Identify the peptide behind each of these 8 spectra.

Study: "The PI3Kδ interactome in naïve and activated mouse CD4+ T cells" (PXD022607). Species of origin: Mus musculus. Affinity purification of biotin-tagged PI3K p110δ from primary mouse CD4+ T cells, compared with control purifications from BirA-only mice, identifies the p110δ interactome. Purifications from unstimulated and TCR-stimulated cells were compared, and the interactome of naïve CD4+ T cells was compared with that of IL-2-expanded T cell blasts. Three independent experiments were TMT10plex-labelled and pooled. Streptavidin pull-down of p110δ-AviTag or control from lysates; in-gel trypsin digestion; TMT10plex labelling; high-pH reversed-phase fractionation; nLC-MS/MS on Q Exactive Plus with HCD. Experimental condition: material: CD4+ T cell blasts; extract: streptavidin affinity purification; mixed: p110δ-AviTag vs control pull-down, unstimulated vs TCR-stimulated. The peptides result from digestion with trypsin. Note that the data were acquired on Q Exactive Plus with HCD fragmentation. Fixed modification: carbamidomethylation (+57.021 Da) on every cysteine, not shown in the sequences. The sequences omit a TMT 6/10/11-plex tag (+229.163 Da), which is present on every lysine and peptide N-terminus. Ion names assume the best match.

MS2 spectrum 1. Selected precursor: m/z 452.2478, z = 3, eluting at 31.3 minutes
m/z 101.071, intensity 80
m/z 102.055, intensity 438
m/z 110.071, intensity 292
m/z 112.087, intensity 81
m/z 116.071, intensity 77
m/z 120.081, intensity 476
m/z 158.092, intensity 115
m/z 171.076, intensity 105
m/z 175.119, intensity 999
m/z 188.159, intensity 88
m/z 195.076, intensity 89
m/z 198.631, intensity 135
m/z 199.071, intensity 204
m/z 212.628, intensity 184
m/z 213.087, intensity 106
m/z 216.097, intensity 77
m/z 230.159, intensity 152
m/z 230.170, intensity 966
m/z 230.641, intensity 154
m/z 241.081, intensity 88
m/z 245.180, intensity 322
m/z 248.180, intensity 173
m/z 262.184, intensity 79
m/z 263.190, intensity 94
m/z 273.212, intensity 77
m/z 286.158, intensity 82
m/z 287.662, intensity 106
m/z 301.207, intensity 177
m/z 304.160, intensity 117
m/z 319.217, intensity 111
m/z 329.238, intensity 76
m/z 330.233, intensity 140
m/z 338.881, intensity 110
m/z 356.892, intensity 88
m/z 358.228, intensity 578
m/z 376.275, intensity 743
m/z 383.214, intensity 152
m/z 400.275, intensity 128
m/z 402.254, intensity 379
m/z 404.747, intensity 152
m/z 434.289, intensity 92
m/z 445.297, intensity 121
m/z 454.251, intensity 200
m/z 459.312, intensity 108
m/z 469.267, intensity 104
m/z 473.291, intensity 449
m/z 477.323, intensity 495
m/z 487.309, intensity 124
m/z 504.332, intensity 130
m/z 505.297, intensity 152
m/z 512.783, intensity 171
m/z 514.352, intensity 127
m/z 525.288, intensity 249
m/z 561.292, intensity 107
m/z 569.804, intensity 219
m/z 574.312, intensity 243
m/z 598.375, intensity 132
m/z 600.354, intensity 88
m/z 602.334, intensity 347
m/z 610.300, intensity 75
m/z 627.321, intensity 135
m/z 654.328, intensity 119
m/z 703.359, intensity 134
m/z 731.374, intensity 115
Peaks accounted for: y1 +K 376.275; y2 +T 477.323; b1 +A 301.207; b2 +T 402.254; b3 +A 473.291; b4 +E 602.334; b5 +E 731.374; y2-H2O 459.312; y2-H2O²⁺ 230.159; a1 273.212; a3 445.297; immonium E 102.055; intact tag 230.170
Top candidate: ATAEEM[Oxidation]TK
Match confidence: 0.99
Chemical formula: C51[13C]8H101N11[15N]2O20S
Bonds covered: 7 of 7
Source protein: Histone deacetylase 2 (Hdac2, P70288)
Protein's organism: Mus musculus
Observed mass: 1353.722 Da

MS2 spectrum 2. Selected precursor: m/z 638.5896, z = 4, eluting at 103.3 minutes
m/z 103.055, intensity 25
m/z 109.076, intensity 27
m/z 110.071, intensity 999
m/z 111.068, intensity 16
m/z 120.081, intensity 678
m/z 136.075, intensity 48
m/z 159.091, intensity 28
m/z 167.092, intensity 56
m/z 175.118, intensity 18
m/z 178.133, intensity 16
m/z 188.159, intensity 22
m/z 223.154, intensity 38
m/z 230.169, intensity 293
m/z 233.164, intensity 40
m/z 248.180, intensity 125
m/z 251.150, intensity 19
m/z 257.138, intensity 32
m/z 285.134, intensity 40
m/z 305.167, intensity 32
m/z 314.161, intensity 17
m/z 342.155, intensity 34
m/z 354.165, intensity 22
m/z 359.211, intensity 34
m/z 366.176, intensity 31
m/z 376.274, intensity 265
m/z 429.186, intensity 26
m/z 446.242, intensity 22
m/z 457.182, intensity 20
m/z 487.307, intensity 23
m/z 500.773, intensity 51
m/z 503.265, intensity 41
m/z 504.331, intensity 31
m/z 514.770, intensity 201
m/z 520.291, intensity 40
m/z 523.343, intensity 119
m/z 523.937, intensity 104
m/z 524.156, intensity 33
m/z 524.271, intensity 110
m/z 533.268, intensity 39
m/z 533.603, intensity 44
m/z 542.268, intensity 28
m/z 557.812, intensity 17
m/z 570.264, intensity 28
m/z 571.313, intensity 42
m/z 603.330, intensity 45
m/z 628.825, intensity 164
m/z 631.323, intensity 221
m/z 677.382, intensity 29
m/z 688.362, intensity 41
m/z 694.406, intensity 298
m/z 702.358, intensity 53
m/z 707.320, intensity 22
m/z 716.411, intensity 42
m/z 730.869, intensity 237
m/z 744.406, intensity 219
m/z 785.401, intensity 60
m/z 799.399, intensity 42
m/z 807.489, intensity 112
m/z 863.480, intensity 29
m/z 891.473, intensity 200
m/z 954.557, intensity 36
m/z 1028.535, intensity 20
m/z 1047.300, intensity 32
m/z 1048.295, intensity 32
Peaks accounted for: y1 +K 376.274; y2 +F 523.343; y4 +GN 694.406; y5 +L 807.489; y6 +F 954.557; b1 +E 359.211; b2 +S 446.242; b3 +G 503.265; b4 +Q 631.323; b5 +L 744.406; b6 +F 891.473; b7 +H 1028.535; b7²⁺ 514.770; b8²⁺ +I 571.313; b9²⁺ +D 628.825; b10²⁺ +F 702.358; b11²⁺ +G 730.869; b12²⁺ +H 799.399; b12³⁺ 533.268; y4-NH3 677.382; a4 603.330; a5 716.411; a6 863.480; internal-HI-CO 223.154; internal-HI 251.150; internal-FH-CO 257.138; internal-FH 285.134; internal-FGH 342.155; internal-HID 366.176; internal-DFGH 457.182; immonium H 110.071; immonium F 120.081; intact tag 230.169; b12³⁺ 13C 533.603
Top candidate: ESGQLFHIDFGHFLGNFK
Match confidence: 0.99
Chemical formula: C115[13C]8H177N27[15N]2O30
Bonds covered: 16 of 17
Observed mass: 2550.329 Da

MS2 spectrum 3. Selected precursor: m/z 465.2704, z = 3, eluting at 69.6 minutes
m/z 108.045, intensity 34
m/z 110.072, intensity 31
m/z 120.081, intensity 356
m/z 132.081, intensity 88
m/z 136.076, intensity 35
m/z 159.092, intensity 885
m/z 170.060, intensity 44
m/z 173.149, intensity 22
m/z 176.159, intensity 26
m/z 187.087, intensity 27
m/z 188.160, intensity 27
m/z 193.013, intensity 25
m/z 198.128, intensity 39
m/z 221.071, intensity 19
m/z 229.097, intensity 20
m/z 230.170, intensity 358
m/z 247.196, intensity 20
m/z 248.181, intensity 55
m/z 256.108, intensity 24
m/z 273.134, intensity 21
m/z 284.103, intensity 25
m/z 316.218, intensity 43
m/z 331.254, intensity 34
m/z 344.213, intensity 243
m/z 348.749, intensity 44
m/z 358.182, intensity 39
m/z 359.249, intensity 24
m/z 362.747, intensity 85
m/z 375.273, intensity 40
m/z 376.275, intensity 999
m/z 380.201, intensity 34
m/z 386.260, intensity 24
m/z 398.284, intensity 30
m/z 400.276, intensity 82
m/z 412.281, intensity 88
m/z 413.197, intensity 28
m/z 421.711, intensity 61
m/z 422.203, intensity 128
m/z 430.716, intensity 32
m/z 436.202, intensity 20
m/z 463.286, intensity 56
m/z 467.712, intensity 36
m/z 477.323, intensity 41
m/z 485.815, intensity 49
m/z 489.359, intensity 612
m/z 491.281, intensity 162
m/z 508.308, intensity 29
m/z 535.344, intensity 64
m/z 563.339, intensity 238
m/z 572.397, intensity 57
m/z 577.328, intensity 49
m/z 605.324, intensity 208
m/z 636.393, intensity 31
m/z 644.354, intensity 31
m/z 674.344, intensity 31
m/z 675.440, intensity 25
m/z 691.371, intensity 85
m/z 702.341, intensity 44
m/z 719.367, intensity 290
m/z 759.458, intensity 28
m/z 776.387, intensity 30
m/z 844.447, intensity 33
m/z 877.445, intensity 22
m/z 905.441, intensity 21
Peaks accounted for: y1 +K 376.275; y2 +I 489.359; y3 +W 675.440; b1 +N 344.213; b2 +F 491.281; b3 +N 605.324; b4 +N 719.367; b5 +W 905.441; y1-NH3 359.249; b4-NH3 702.341; a1 316.218; a2 463.286; a3 577.328; a4 691.371; a5 877.445; immonium F 120.081; immonium W 159.092; intact tag 230.170
Top candidate: NFNNWIK
Match confidence: 0.98
Chemical formula: C60[13C]8H102N14[15N]2O15
Bonds covered: 6 of 6
Source protein: mRNA cap guanine-N(7) methyltransferase (Rnmt, Q9D0L8)
Protein's organism: Mus musculus
Observed mass: 1392.789 Da

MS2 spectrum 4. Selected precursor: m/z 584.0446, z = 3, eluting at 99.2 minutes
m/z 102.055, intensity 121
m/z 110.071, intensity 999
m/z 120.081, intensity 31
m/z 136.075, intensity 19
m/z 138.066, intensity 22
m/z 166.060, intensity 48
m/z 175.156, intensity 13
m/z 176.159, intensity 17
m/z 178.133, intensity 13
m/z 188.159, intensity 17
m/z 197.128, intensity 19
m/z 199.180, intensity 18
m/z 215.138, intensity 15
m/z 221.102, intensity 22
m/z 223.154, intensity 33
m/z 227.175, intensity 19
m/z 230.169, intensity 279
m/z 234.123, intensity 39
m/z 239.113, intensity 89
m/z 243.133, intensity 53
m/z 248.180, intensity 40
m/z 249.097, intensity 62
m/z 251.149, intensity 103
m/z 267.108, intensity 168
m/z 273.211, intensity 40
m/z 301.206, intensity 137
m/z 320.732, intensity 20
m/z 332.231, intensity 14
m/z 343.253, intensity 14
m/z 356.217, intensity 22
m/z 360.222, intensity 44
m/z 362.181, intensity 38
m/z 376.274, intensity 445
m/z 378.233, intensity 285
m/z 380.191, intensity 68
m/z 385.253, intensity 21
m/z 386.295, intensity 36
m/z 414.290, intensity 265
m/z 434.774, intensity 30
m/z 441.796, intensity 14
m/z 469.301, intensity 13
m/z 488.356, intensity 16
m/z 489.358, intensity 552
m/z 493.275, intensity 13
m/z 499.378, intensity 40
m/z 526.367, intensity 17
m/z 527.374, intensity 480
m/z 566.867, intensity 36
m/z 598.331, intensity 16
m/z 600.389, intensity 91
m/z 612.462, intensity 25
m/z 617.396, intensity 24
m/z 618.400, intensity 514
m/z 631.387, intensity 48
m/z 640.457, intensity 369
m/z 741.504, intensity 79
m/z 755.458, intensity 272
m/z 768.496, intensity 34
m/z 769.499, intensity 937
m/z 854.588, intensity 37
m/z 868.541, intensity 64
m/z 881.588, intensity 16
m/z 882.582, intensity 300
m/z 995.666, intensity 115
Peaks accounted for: y1 +K 376.274; y2 +I 489.358; y3 +E 618.400; y4 +H 755.458; y4²⁺ 378.233; y5 +L 868.541; y5²⁺ 434.774; b1 +A 301.206; b2 +L 414.290; b3 +L 527.374; b4 +L 640.457; b5 +E 769.499; b6 +I 882.582; b7 +L 995.666; b8²⁺ +H 566.867; b9²⁺ +E 631.387; y3-H2O 600.389; a1 273.211; a2 386.295; a3 499.378; a4 612.462; a5 741.504; a6 854.588; internal-LL-CO 199.180; internal-LE-CO 215.138; internal-LH-CO 223.154; internal-LL 227.175; internal-HE-CO 239.113; internal-LE 243.133; internal-HE-H2O 249.097; internal-LH 251.149; internal-HE 267.108; internal-LLE 356.217; internal-LHE-H2O 362.181; internal-LHE 380.191; internal-LLLE 469.301; internal-EILH 493.275; immonium E 102.055; immonium H 110.071; intact tag 230.169
Top candidate: ALLLEILHEIK
Match confidence: 0.99
Chemical formula: C77[13C]8H146N16[15N]2O20
Bonds covered: 10 of 10
Source protein: ERO1-like protein alpha (Ero1a, Q8R180)
Protein's organism: Mus musculus
Observed mass: 1749.112 Da

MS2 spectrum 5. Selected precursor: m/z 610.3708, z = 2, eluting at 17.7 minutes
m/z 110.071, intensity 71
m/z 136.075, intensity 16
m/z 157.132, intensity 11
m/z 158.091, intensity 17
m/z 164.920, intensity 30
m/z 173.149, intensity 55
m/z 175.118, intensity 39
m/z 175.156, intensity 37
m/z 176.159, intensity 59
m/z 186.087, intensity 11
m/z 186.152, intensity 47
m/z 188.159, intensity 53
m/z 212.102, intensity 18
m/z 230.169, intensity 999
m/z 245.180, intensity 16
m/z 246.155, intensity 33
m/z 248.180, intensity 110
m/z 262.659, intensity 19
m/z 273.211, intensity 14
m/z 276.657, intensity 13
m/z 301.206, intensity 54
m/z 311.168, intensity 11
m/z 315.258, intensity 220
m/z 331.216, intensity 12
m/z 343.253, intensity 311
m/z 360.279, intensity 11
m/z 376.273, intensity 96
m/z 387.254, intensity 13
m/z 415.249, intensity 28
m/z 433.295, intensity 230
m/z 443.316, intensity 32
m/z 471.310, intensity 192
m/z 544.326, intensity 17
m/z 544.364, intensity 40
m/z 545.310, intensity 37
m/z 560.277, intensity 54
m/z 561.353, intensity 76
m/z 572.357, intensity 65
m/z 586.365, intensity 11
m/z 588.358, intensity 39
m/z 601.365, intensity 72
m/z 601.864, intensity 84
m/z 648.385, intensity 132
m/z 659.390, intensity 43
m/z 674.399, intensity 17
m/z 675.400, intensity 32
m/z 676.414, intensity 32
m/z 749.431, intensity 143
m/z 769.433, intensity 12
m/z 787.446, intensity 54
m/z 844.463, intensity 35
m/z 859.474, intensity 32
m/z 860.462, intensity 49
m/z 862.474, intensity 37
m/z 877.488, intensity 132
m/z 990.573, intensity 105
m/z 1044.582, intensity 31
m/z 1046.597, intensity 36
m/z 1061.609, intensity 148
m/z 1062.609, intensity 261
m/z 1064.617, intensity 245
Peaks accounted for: y1 +K 376.273; y2 +G 433.295; y3 +Q 561.353; y4 +S 648.385; y5 +T 749.431; y6 +Q 877.488; b1 +L 343.253; b2 +Q 471.310; b3 +T 572.357; b4 +S 659.390; b5 +Q 787.446; b6 +G 844.463; y3-NH3 544.326; y6-H2O 859.474; y6-NH3 860.462; b5-H2O 769.433; a1 315.258; a2 443.316; a3 544.364; parent-H2O²⁺ 601.365; parent-NH3²⁺ 601.864; internal-QG-CO 158.091; internal-QG 186.087; intact tag 230.169
Top candidate: LQTSQGK
Match confidence: 0.99
Chemical formula: C47[13C]8H96N12[15N]2O16
Bonds covered: 6 of 6
Source protein: Phosphatidylinositol 3,4,5-trisphosphate 5-phosphatase 1 (Inpp5d, Q9ES52)
Protein's organism: Mus musculus
Observed mass: 1218.727 Da

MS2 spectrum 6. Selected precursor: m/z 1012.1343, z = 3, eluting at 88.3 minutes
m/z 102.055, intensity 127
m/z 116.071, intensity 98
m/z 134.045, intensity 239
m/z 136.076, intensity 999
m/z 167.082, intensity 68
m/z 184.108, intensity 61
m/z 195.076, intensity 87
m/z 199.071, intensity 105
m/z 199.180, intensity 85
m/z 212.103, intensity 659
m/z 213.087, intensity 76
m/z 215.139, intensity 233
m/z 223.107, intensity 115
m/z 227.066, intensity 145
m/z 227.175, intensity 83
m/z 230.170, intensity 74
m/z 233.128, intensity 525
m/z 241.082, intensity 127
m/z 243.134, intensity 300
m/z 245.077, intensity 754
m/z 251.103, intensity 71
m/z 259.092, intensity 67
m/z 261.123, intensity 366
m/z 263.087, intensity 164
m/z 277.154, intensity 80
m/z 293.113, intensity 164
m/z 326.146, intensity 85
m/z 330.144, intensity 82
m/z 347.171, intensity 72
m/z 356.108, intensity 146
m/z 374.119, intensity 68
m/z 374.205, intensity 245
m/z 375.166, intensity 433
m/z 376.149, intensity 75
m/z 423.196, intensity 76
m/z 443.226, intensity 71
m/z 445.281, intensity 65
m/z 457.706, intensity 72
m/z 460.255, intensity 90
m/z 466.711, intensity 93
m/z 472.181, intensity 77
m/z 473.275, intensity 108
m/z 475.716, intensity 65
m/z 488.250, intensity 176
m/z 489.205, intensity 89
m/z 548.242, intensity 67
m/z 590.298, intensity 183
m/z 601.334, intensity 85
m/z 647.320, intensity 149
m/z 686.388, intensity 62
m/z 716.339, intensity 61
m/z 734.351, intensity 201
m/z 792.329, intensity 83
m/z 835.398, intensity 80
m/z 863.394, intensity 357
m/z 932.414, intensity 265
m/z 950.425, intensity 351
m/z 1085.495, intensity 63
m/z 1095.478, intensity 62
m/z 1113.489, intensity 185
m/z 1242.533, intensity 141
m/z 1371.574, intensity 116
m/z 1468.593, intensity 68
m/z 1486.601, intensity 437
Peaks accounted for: y1 +D 134.045; y2 +E 263.087; b4 590.298; b5 +G 647.320; b6 +S 734.351; b7 +E 863.394; b8 +S 950.425; b9 +Y 1113.489; b10 +E 1242.533; b11 +E 1371.574; b12 +D 1486.601; y2-H2O 245.077; b6-H2O 716.339; b8-H2O 932.414; b9-H2O 1095.478; b12-H2O 1468.593; a7 835.398; a9 1085.495; internal-NP-CO 184.108; internal-LL-CO 199.180; internal-NP 212.103; internal-DP 213.087; internal-LE-CO 215.139; internal-SY-CO 223.107; internal-LL 227.175; internal-PY-CO 233.128; internal-EE-H2O 241.082; internal-LE 243.134; internal-SY 251.103; internal-EE 259.092; internal-PY 261.123; internal-YL 277.154; internal-YE 293.113; internal-NPN 326.146; internal-EED-H2O 356.108; internal-EED 374.119; internal-PYL 374.205; internal-PNY 375.166; internal-DPY 376.149; internal-PYLV 473.275; internal-PNYL 488.250; internal-NPNY 489.205; internal-PNYLL 601.334; internal-PYLVVN 686.388; immonium E 102.055; immonium Y 136.076; intact tag 230.170
Top candidate: GSSEGSESYEEDPYLVVNPNYLLED
Match confidence: 0.90
Chemical formula: C130[13C]4H197N28[15N]O51
Bonds covered: 11 of 24
Source protein: DNA replication licensing factor MCM6 (Mcm6, P97311)
Protein's organism: Mus musculus
Observed mass: 3033.381 Da

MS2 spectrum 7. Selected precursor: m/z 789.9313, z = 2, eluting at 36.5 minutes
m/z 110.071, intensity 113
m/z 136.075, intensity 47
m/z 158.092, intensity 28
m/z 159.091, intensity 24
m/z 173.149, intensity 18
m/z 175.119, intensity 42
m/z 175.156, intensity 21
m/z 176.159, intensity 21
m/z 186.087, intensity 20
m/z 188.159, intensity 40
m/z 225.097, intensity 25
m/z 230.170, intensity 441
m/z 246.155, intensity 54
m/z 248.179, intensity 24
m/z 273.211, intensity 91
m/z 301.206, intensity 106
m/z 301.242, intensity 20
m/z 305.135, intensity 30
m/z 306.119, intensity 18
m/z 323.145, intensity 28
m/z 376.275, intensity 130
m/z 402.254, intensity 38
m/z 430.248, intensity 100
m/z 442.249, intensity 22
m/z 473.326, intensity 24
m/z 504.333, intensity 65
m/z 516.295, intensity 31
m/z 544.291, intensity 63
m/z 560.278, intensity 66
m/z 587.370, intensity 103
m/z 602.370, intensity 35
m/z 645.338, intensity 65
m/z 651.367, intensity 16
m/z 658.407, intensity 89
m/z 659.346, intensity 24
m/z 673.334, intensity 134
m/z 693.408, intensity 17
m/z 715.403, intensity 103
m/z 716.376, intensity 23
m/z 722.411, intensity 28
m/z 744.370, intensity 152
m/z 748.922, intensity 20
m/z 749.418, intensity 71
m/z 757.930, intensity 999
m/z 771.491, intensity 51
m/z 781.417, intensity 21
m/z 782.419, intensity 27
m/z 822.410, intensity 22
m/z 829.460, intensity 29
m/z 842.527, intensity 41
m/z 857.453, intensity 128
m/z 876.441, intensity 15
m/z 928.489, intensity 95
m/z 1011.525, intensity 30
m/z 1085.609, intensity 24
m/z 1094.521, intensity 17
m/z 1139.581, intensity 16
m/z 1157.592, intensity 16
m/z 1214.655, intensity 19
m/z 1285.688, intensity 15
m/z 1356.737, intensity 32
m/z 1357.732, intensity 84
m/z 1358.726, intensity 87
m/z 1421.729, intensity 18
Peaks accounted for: y1 +K 376.275; y2 +Q 504.333; y3 +M[Oxidation] 651.367; y4 +A 722.411; b1 +A 301.206; b2 +E 430.248; b3 +N 544.291; b4 +E 673.334; b5 +A 744.370; b6 +L 857.453; b7 +A 928.489; y3-CH4SO 587.370; y4-CH4SO 658.407; y5-CH4SO 771.491; y6-CH4SO 842.527; y8-CH4SO 1085.609; y9-CH4SO 1214.655; b8-CH4SO 1011.525; b9-CH4SO 1139.581; a1 273.211; a2 402.254; a3 516.295; a4 645.338; a5 716.376; a6 829.460; parent-CH4SO²⁺ 757.930; parent-NH3²⁺ 781.417; intact tag 230.170
Top candidate: AENEALAM[Oxidation]QK
Match confidence: 0.99
Chemical formula: C61[13C]8H117N15[15N]2O22S
Bonds covered: 9 of 9
Source protein: B-cell receptor-associated protein 31 (Bcap31, Q61335)
Protein's organism: Mus musculus
Observed mass: 1577.848 Da

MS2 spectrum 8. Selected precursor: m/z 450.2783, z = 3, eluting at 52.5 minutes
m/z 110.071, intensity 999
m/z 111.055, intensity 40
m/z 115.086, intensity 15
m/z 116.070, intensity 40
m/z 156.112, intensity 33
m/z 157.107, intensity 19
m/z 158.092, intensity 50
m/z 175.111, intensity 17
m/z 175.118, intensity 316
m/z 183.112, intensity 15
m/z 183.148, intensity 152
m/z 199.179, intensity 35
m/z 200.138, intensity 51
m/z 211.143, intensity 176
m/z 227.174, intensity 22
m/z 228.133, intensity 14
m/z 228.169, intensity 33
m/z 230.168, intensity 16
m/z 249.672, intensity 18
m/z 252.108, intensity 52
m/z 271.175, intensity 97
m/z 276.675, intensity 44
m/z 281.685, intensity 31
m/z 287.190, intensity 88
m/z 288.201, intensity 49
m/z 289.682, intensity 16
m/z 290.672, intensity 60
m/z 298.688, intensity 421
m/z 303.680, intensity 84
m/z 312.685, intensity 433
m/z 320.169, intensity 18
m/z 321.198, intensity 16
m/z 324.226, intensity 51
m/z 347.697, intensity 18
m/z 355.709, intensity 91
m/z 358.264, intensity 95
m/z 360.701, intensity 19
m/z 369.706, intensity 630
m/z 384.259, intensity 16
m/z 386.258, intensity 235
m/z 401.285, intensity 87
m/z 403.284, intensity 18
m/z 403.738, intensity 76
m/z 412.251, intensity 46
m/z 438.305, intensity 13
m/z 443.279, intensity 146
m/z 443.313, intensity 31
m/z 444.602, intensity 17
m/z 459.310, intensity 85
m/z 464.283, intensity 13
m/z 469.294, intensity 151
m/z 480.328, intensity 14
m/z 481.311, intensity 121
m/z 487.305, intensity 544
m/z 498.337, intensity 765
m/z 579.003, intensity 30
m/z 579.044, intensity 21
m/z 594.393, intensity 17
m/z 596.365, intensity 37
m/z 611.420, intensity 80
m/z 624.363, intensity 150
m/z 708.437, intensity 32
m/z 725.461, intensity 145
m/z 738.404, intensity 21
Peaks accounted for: y1 +R 175.118; y2 +L 288.201; y3 +L 401.285; y4 +P 498.337; y4²⁺ 249.672; y5 +I 611.420; y6 +N 725.461; b1 +G 287.190; b2 +V 386.258; b3 +T 487.305; b4 +H 624.363; b4²⁺ 312.685; b5 +N 738.404; b5²⁺ 369.706; y1-H2O 157.107; y1-NH3 158.092; y2-NH3 271.175; y3-NH3 384.259; y4-H2O 480.328; y4-NH3 481.311; y5-NH3 594.393; y6-NH3 708.437; b3-H2O 469.294; b4-H2O²⁺ 303.680; b5-H2O²⁺ 360.701; a2 358.264; a3 459.310; a4 596.365; parent-NH3³⁺ 444.602; internal-IP-CO 183.148; internal-LL-CO 199.179; internal-NI-CO 200.138; internal-IP 211.143; internal-LL 227.174; internal-NI 228.133; internal-HN 252.108; internal-IPL 324.226; immonium H 110.071; intact tag 230.168
Top candidate: GVTHNIPLLR
Match confidence: 0.99
Chemical formula: C58[13C]4H106N17[15N]O15
Bonds covered: 9 of 9
Source protein: Propionyl-CoA carboxylase alpha chain, mitochondrial (Pcca, Q91ZA3)
Protein's organism: Mus musculus
Observed mass: 1347.813 Da